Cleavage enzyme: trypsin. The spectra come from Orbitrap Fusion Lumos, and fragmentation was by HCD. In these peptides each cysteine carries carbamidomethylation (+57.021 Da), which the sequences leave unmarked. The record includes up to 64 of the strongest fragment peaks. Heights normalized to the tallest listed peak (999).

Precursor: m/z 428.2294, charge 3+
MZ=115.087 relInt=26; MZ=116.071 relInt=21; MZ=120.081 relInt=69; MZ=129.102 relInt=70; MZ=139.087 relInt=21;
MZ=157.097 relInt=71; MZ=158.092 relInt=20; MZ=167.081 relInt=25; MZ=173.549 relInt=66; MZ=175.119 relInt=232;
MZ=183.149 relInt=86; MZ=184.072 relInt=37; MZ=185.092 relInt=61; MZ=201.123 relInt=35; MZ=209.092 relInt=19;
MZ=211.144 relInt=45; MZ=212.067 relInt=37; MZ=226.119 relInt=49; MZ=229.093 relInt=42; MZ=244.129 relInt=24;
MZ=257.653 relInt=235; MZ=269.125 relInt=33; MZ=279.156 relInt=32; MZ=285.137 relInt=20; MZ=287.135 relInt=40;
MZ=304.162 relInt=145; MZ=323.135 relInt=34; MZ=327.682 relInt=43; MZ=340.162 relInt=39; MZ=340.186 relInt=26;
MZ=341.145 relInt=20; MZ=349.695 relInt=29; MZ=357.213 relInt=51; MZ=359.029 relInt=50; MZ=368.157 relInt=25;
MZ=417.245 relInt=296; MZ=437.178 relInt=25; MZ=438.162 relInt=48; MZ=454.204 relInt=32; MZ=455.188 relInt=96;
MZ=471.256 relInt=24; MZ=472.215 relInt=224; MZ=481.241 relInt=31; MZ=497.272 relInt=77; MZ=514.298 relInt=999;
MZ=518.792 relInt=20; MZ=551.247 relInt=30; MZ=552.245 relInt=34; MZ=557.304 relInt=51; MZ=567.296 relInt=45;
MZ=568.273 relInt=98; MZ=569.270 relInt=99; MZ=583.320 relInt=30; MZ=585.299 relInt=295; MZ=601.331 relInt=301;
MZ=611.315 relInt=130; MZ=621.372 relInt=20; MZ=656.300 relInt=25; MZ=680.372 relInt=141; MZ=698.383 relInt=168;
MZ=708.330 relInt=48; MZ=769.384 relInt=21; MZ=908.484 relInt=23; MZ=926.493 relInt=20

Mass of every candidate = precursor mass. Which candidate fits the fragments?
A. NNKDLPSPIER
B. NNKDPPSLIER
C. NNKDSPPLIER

Chosen: A (NNKDLPSPIER). Matches (b and y ions) = 13 for A, 8 for B and 7 for C.

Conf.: 99%
Matched peaks:
  157.097 internal-PS-CO
  158.092 y(1)-NH3
  167.081 internal-PS-H2O
  175.119 y(1)
  183.149 internal-LP-CO
  185.092 internal-PS
  211.144 internal-LP
  212.067 b(2)-NH3
  229.093 b(2)
  244.129 internal-KD
  257.653 y(4)++
  287.135 y(2)-NH3
  304.162 y(2)
  340.162 b(3)-NH3
  340.186 internal-PIE
  349.695 y(6)++
  357.213 internal-KDL
  417.245 y(3)
  454.204 b(4)-H2O
  455.188 b(4)-NH3
  471.256 internal-NKDL
  472.215 b(4)
  497.272 y(4)-NH3
  514.298 y(4)
  518.792 y(9)-H2O++
  557.304 a(5)
  568.273 b(5)-NH3
  583.320 y(5)-H2O
  585.299 b(5)
  601.331 y(5)
  680.372 y(6)-H2O
  698.383 y(6)
  769.384 b(7)
  908.484 y(8)-H2O
  926.493 y(8)